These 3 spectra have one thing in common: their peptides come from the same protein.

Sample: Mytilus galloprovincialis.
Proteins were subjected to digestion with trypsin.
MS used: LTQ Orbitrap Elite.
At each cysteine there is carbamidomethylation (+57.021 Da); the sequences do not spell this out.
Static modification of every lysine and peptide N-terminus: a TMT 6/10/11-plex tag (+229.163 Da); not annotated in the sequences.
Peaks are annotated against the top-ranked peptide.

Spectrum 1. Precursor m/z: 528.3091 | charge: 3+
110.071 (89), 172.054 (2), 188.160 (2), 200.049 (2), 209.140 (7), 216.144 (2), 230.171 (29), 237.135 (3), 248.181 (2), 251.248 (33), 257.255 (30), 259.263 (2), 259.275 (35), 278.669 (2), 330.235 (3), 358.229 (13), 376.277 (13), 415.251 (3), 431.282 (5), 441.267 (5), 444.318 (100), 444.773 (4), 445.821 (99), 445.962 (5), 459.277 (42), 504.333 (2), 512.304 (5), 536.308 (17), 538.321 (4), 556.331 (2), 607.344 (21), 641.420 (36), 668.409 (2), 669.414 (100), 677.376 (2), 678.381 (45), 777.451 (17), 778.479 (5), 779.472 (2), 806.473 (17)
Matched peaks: {"y1": 376.277, "y2": 536.308, "y3": 607.344, "y4": 678.381, "y5": 777.451, "b1": 358.229, "b2": 459.277, "b3": 556.331, "b4": 669.414, "b5": 806.473, "b2-H2O": 441.267, "b3-H2O": 538.321, "a1": 330.235, "a2": 431.282, "a4": 641.420, "a5": 778.479, "internal-HV-CO": 209.140, "internal-HV": 237.135, "immonium H": 110.071, "intact tag": 230.171}
Rank 1: QTPLHVAACK (prob. 0.99)

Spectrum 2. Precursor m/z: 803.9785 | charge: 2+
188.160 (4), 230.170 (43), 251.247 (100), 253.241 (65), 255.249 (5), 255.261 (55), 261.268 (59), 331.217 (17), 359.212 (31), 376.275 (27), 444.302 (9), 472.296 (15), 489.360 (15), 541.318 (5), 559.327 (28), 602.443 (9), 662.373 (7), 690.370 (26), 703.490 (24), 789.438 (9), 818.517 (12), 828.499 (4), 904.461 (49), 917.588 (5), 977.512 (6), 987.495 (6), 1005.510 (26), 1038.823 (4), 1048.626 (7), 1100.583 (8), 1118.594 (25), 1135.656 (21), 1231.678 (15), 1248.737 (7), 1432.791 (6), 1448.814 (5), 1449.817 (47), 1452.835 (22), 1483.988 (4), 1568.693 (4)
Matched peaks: {"y1": 376.275, "y2": 489.360, "y3": 602.443, "y4": 703.490, "y5": 818.517, "y6": 917.588, "y7": 1048.626, "y8": 1135.656, "y9": 1248.737, "b1": 359.212, "b2": 472.296, "b3": 559.327, "b4": 690.370, "b5": 789.438, "b6": 904.461, "b7": 1005.510, "b8": 1118.594, "b9": 1231.678, "b3-H2O": 541.318, "b7-H2O": 987.495, "b8-H2O": 1100.583, "a1": 331.217, "a2": 444.302, "a4": 662.373, "a7": 977.512, "intact tag": 230.170}
Rank 1: EISMVDTLLK (prob. 0.99)

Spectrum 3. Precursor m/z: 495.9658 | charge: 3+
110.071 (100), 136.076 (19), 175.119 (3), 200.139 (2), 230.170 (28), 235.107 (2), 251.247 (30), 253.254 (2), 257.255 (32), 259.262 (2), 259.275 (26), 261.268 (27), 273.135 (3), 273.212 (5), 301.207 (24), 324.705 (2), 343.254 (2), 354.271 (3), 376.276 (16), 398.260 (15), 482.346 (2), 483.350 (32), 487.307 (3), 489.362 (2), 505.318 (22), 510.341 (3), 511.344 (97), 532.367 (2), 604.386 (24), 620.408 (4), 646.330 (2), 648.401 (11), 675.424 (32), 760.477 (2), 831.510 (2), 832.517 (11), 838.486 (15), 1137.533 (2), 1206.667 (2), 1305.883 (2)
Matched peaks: {"y1": 376.276, "y2": 505.318, "y3": 604.386, "y4": 675.424, "y5": 838.486, "b1": 301.207, "b2": 398.260, "b3": 511.344, "b4": 648.401, "b4^2": 324.705, "y2-H2O": 487.307, "a1": 273.212, "a3": 483.350, "a4": 620.408, "internal-YA": 235.107, "immonium H": 110.071, "immonium Y": 136.076, "intact tag": 230.170}
Rank 1: APIHYAVEK (prob. 0.99)

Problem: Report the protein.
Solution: Uncharacterized protein (MGAL_10B005399, A0A8B6FD06).

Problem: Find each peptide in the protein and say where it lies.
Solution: APIHYAVEK (268-276), QTPLHVAACK (366-375), EISMVDTLLK (410-419).

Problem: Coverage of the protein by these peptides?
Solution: 29 of 596 residues (5%).